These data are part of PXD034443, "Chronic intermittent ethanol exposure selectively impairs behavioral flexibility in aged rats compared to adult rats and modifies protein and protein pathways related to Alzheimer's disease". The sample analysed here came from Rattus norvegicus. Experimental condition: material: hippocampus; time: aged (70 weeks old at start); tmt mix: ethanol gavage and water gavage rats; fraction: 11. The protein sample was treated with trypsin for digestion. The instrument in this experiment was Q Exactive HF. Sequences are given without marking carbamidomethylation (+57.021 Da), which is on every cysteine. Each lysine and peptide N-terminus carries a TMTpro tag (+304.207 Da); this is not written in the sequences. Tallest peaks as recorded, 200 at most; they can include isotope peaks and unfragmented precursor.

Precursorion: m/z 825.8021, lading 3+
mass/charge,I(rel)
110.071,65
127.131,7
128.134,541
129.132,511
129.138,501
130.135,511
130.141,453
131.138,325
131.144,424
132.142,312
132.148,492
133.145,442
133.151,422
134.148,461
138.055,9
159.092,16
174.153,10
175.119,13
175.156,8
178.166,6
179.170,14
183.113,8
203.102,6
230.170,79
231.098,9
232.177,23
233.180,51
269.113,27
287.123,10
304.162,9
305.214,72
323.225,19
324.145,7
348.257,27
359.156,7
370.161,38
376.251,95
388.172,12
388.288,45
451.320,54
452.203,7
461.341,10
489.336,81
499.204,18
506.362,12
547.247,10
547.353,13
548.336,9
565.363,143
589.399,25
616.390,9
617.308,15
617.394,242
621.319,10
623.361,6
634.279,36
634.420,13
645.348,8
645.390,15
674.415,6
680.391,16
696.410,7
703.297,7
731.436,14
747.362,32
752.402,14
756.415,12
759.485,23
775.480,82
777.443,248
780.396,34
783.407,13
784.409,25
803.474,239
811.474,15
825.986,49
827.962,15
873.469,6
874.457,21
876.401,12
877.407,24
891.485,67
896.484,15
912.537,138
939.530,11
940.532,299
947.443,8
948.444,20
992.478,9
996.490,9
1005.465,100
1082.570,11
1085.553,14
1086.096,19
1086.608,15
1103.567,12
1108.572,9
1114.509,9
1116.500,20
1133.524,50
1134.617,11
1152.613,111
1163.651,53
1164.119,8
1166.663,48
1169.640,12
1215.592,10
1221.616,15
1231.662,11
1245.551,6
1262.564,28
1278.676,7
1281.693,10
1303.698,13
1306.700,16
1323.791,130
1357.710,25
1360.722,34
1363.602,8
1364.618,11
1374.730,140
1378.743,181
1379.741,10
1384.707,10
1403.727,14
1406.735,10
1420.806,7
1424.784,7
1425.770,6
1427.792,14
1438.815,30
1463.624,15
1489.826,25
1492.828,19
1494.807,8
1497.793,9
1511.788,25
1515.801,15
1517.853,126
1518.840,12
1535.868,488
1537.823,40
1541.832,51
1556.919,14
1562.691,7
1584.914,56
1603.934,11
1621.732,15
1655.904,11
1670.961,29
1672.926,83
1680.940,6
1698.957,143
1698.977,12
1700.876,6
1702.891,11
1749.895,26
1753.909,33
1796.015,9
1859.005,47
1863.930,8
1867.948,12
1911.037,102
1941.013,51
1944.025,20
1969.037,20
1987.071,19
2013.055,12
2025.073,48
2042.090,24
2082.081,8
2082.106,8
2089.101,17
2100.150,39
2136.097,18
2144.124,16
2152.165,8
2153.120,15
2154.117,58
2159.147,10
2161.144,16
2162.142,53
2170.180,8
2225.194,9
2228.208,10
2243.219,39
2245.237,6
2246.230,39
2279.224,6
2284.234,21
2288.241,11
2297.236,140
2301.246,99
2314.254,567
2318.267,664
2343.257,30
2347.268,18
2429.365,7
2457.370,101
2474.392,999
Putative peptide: ALQWHPDKNPDNK - 99%
Formula: C93[13C]21H178N24[15N]6O30
Calculated mass: 2474.3852 Da
Error: -0.3 ppm
Precursor neutral mass: 2474.384 Da
Stretches of unproven order: none
Assignments:
m/z 110.071: Imm-H
m/z 127.131: reporter
m/z 128.134: reporter
m/z 129.132: reporter
m/z 129.138: reporter
m/z 130.135: reporter
m/z 130.141: reporter
m/z 131.138: reporter
m/z 131.144: reporter
m/z 132.142: reporter
m/z 132.148: reporter
m/z 133.145: reporter
m/z 133.151: reporter
m/z 134.148: reporter
m/z 159.092: Imm-W
m/z 305.214: intact tag
m/z 348.257: a1+
m/z 376.251: b1+
m/z 451.320: y1+
m/z 452.203: int QWH
m/z 461.341: a2+
m/z 489.336: b2+
m/z 547.353: y2-H2O+
m/z 548.336: y2-NH3+
m/z 565.363: y2+
m/z 589.399: a3+
m/z 617.394: b3+
m/z 645.390: int PDK
m/z 680.391: y3+
m/z 775.480: a4+
m/z 777.443: y4+
m/z 803.474: b4+
m/z 827.962: y9-H2O++
m/z 873.469: y5-H2O+
m/z 874.457: y5-NH3+
m/z 891.485: y5+
m/z 912.537: a5+
m/z 940.532: b5+
m/z 1152.613: b7+
m/z 1323.791: y6+
m/z 1420.806: y7-H2O+
m/z 1438.815: y7+
m/z 1517.853: y8-H2O+
m/z 1535.868: y8+
m/z 1556.919: a8+
m/z 1584.914: b8+
m/z 1655.904: y9-NH3+
m/z 1670.961: a9+
m/z 1672.926: y9+
m/z 1680.940: b9-H2O+
m/z 1698.957: b9+
m/z 1796.015: b10+
m/z 1859.005: y10+
m/z 1911.037: b11+
m/z 1969.037: y11-H2O+
m/z 1987.071: y11+
m/z 2025.073: b12+
m/z 2100.150: y12+